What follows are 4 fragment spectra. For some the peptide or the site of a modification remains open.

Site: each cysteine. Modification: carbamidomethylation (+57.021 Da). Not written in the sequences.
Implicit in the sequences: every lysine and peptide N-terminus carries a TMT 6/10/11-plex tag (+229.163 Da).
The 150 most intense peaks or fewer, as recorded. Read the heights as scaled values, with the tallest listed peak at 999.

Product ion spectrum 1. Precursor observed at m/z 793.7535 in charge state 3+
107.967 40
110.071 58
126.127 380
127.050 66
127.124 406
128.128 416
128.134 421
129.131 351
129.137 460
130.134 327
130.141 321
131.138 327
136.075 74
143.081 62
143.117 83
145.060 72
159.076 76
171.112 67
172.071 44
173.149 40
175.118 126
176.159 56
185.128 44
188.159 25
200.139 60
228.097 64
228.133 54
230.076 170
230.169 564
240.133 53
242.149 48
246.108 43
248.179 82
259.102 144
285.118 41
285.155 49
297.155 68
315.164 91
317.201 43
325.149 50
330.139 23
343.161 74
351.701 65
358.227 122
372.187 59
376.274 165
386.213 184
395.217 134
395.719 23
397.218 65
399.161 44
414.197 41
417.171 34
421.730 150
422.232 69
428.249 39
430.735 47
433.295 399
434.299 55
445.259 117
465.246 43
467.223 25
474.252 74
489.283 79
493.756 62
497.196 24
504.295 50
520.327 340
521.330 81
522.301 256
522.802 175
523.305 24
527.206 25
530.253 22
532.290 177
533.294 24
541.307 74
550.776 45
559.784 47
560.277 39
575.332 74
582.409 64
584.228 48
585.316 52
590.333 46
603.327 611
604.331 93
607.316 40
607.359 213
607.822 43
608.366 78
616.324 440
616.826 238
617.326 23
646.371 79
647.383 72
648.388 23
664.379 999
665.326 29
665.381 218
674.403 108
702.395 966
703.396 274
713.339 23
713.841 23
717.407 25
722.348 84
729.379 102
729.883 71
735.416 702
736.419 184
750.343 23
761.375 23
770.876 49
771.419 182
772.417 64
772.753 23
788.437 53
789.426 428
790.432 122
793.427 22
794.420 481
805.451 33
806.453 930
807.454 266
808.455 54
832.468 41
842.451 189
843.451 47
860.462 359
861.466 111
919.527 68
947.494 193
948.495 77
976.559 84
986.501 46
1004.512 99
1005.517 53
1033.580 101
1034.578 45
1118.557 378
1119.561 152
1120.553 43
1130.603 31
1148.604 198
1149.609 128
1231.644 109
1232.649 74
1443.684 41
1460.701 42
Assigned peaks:
126.127 → reporter
127.050 → SG-18 internal
127.124 → reporter
128.128 → reporter
128.134 → reporter
129.131 → reporter
129.137 → reporter
130.134 → reporter
130.141 → reporter
131.138 → reporter
143.081 → AA internal
143.117 → AV-28 internal
145.060 → SG internal
159.076 → SA internal
171.112 → AV internal
172.071 → GN internal
185.128 → IA internal
200.139 → NL-28 internal
228.097 → SSA-18 internal
228.133 → NL internal
230.076 → N[Deamidated]GG internal
230.169 → whole tag
242.149 → GIA internal
246.108 → SSA internal
259.102 → SGN internal
285.155 → GNL internal
330.139 → ASGN internal
343.161 → NLN[Deamidated] internal
358.227 → b1
372.187 → SGNL internal
376.274 → y1
395.217 → y7-17(2+)
395.719 → y7-17(2+) isotope
433.295 → y2
434.299 → y2 isotope
445.259 → b2
504.295 → a3
520.327 → y3
521.330 → y3 isotope
532.290 → b3
533.294 → b3 isotope
575.332 → a4
585.316 → b4-18
590.333 → y4-17
603.327 → b4
604.331 → b4 isotope
607.359 → y4
608.366 → y4 isotope
646.371 → y5-18
664.379 → y5
665.381 → y5 isotope
674.403 → a5
702.395 → b5
703.396 → b5 isotope
717.407 → y6-18
735.416 → y6
736.419 → y6 isotope
771.419 → b6-18
772.417 → b6-18 isotope
788.437 → y7-18
789.426 → b6
790.432 → b6 isotope
806.453 → y7
807.454 → y7 isotope
808.455 → y7 2nd isotope
832.468 → a7
842.451 → b7-18
843.451 → b7-18 isotope
860.462 → b7
861.466 → b7 isotope
947.494 → b8
948.495 → b8 isotope
976.559 → y9
986.501 → b9-18
1004.512 → b9
1005.517 → b9 isotope
1033.580 → y10
1034.578 → y10 isotope
1118.557 → b10
1119.561 → b10 isotope
1130.603 → y11-18
1148.604 → y11
1149.609 → y11 isotope
1231.644 → b11
1232.649 → b11 isotope
1443.684 → b14-17
1460.701 → b14
Peptide: QSSAVSASGNLN[Deamidated]GGIAAGSSGK [90%]

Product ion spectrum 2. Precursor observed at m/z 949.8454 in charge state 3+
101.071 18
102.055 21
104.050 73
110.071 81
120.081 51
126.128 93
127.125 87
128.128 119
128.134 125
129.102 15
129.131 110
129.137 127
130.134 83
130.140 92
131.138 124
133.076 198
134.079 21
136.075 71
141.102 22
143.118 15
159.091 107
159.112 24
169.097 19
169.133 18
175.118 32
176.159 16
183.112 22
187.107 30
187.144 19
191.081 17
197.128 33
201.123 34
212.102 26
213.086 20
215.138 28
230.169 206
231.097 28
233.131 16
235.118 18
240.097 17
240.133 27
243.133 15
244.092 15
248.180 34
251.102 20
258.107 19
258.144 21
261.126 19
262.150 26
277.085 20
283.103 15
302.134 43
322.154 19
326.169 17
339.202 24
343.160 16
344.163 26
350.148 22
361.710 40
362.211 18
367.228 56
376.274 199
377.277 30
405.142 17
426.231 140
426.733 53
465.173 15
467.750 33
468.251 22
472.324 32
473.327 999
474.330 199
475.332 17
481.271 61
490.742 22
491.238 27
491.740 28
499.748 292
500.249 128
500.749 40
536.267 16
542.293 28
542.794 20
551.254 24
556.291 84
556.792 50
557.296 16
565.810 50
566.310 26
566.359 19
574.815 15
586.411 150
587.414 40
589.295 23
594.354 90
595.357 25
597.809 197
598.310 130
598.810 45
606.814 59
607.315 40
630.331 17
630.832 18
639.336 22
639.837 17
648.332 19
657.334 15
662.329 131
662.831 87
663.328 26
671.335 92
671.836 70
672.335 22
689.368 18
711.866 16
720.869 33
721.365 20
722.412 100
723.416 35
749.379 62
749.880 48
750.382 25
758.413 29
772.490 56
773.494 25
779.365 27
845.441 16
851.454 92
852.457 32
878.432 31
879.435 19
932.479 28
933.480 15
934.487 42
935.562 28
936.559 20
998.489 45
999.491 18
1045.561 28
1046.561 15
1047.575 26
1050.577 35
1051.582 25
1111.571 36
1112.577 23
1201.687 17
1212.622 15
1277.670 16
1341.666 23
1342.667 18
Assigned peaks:
101.071 → immonium Q
102.055 → immonium E
110.071 → immonium H
126.128 → reporter
127.125 → reporter
128.128 → reporter
128.134 → reporter
129.131 → reporter
129.137 → reporter
130.134 → reporter
130.140 → reporter
131.138 → reporter
136.075 → immonium Y
159.091 → immonium W
159.112 → SV-28 internal
169.097 → SV-18 internal
183.112 → LS-18 internal
187.107 → SV internal
187.144 → LT-28 internal
197.128 → LT-18 internal
201.123 → LS internal
213.086 → TE-18 internal
215.138 → LT internal
230.169 → whole tag
231.097 → TE internal
233.131 → M[Oxidation]L-28 internal
240.097 → QE-18 internal
240.133 → GLS-18 internal
258.107 → QE internal
258.144 → GLS internal
261.126 → M[Oxidation]L internal
277.085 → EM[Oxidation] internal
302.134 → SVD internal
322.154 → YW-28 internal
350.148 → YW internal
361.710 → b4(2+)
362.211 → b4(2+) isotope
367.228 → b1
376.274 → y1
377.277 → y1 isotope
405.142 → QEM[Oxidation] internal
426.231 → b5(2+)
426.733 → b5(2+) isotope
465.173 → DYW internal
473.327 → y2
474.330 → y2 isotope
475.332 → y2 2nd isotope
481.271 → b2
490.742 → b6-18(2+)
491.238 → b6-17(2+)
491.740 → b6-17(2+) isotope
499.748 → b6(2+)
500.249 → b6(2+) isotope
500.749 → b6(2+) 2nd isotope
556.291 → b7(2+)
556.792 → b7(2+) isotope
557.296 → b7(2+) 2nd isotope
566.359 → a3
586.411 → y3
587.414 → y3 isotope
594.354 → b3
595.357 → b3 isotope
597.809 → b8-18(2+)
598.310 → b8-18(2+) isotope
598.810 → b8-18(2+) 2nd isotope
606.814 → b8(2+)
607.315 → b8(2+) isotope
662.329 → b9-18(2+)
662.831 → b9-18(2+) isotope
663.328 → b9-18(2+) 2nd isotope
671.335 → b9(2+)
671.836 → b9(2+) isotope
672.335 → b9(2+) 2nd isotope
711.866 → b10-18(2+)
720.869 → b10(2+)
721.365 → b10(2+) isotope
722.412 → b4
723.416 → b4 isotope
749.379 → b11(2+)
749.880 → b11(2+) isotope
750.382 → b11(2+) 2nd isotope
772.490 → y4
773.494 → y4 isotope
851.454 → b5
852.457 → b5 isotope
934.487 → b6-64
998.489 → b6
999.491 → b6 isotope
1047.575 → b7-64
1050.577 → y6
1051.582 → y6 isotope
1111.571 → b7
1112.577 → b7 isotope
1212.622 → b8
1277.670 → b9-64
1341.666 → b9
1342.667 → b9 isotope
Peptide: HNLQEM[Oxidation]LTEVGLSVDYWLPK selected as M+1 [99%]

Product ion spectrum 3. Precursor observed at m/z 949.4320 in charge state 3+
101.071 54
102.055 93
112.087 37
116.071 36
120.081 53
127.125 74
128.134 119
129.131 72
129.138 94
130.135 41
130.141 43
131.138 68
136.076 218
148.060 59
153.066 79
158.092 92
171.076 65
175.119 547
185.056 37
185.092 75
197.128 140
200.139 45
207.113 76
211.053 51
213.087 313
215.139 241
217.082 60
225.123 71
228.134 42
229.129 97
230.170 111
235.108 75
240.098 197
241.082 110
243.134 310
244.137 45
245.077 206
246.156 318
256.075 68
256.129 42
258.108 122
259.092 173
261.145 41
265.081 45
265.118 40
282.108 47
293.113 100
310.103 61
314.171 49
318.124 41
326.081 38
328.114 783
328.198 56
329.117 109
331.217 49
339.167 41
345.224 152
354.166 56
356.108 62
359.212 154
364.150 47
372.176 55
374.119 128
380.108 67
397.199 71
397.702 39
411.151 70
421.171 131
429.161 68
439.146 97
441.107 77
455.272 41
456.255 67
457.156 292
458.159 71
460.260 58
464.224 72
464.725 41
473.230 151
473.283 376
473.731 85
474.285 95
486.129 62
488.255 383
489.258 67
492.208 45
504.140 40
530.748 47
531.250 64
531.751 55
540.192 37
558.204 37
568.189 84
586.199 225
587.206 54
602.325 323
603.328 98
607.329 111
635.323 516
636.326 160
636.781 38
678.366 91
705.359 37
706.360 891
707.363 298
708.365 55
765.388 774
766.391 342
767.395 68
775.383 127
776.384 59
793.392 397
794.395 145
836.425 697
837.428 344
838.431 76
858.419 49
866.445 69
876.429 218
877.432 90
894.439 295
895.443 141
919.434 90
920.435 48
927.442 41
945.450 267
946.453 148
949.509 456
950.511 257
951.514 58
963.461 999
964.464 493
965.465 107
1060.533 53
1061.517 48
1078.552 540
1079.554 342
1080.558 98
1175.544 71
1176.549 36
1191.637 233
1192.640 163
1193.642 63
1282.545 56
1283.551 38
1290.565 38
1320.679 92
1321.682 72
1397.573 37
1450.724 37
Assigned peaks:
101.071 → immonium Q
102.055 → immonium E
112.087 → immonium R-17
120.081 → immonium F
127.125 → reporter
128.134 → reporter
129.131 → reporter
129.138 → reporter
130.135 → reporter
130.141 → reporter
131.138 → reporter
136.076 → immonium Y
158.092 → y1-17
175.119 → y1
200.139 → QV-28 internal
207.113 → AY-28 internal
215.139 → EI-28 internal
217.082 → DE-28 internal
225.123 → EI-18 internal
228.134 → QV internal
229.129 → y2-17
230.170 → whole tag
235.108 → AY internal
240.098 → EQ-18 internal
241.082 → EE-18 internal
243.134 → EI internal
244.137 → EI internal isotope
245.077 → DE internal
246.156 → y2
258.108 → EQ internal
259.092 → EE internal
265.118 → YE-28 internal
293.113 → YE internal
314.171 → ELA internal
328.198 → y3-17
331.217 → a1
345.224 → y3
354.166 → EEI-18 internal
356.108 → DEE-18 internal
359.212 → b1
364.150 → AYE internal
372.176 → EEI internal
374.119 → DEE internal
421.171 → YEQ internal
455.272 → y4-18
456.255 → y4-17
460.260 → a2
473.283 → y4
474.285 → y4 isotope
488.255 → b2
489.258 → b2 isotope
492.208 → AYEQ internal
504.140 → CP[Oxidation]DD internal
602.325 → y5
603.328 → y5 isotope
607.329 → a3
635.323 → b3
636.326 → b3 isotope
678.366 → a4
706.360 → b4
707.363 → b4 isotope
708.365 → b4 2nd isotope
765.388 → y6
766.391 → y6 isotope
767.395 → y6 2nd isotope
775.383 → b5-18
776.384 → b5-18 isotope
793.392 → b5
794.395 → b5 isotope
836.425 → y7
837.428 → y7 isotope
838.431 → y7 2nd isotope
866.445 → a6
876.429 → b6-18
877.432 → b6-18 isotope
894.439 → b6
895.443 → b6 isotope
1060.533 → y9-18
1061.517 → y9-17
1078.552 → y9
1079.554 → y9 isotope
1080.558 → y9 2nd isotope
1191.637 → y10
1192.640 → y10 isotope
1193.642 → y10 2nd isotope
1282.545 → b9
1283.551 → b9 isotope
1320.679 → y11
1321.682 → y11 isotope
1397.573 → b10
Peptide: EEFASTCP[Oxidation]DDEEIELAYEQVAR [70%]

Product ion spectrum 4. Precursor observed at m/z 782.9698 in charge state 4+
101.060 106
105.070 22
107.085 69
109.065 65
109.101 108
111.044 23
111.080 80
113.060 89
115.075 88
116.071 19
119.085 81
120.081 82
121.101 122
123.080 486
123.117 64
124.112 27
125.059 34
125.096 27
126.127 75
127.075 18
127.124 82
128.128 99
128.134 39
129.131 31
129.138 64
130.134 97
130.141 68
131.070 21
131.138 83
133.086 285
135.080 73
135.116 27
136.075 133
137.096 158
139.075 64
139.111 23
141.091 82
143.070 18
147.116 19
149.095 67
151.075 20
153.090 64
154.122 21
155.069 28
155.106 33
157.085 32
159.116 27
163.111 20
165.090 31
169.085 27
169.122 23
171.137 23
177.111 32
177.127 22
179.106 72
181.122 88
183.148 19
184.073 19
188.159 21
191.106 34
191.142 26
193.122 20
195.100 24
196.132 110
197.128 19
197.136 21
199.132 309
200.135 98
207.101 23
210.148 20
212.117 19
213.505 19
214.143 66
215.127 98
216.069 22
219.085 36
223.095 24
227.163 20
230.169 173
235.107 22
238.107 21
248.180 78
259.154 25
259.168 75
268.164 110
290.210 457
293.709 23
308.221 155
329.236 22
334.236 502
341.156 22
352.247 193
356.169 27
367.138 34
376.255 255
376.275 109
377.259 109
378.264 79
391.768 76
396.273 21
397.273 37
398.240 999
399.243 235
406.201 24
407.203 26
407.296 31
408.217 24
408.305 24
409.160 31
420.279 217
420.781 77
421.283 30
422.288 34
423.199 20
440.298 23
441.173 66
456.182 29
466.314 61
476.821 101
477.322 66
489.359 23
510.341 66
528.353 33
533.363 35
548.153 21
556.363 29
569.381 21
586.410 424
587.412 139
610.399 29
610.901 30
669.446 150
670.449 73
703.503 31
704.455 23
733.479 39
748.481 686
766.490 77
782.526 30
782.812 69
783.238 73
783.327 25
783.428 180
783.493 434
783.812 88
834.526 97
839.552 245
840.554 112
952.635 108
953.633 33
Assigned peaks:
120.081 → immonium F
126.127 → reporter
127.124 → reporter
128.128 → reporter
128.134 → reporter
129.131 → reporter
129.138 → reporter
130.134 → reporter
130.141 → reporter
131.138 → reporter
136.075 → immonium Y
230.169 → whole tag
293.709 → y3(2+)
329.236 → b1
376.275 → y1
489.359 → y2
556.363 → b4
569.381 → y3-17
586.410 → y3
587.412 → y3 isotope
669.446 → b5
670.449 → b5 isotope
733.479 → y4
834.526 → y5
839.552 → b7
840.554 → b7 isotope
952.635 → b8
953.633 → b8 isotope
Peptide: VVAGILGLLATLLFGYDAYITFPLK selected as M+2 [90%]

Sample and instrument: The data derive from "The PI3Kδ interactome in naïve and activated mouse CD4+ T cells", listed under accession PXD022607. Source organism: Mus musculus. Experimental condition: material: CD4+ T cell blasts; extract: streptavidin affinity purification; mixed: p110δ-AviTag vs control pull-down, unstimulated vs TCR-stimulated. Proteins were proteolysed with trypsin. How were the spectra acquired? On Q Exactive Plus, using HCD.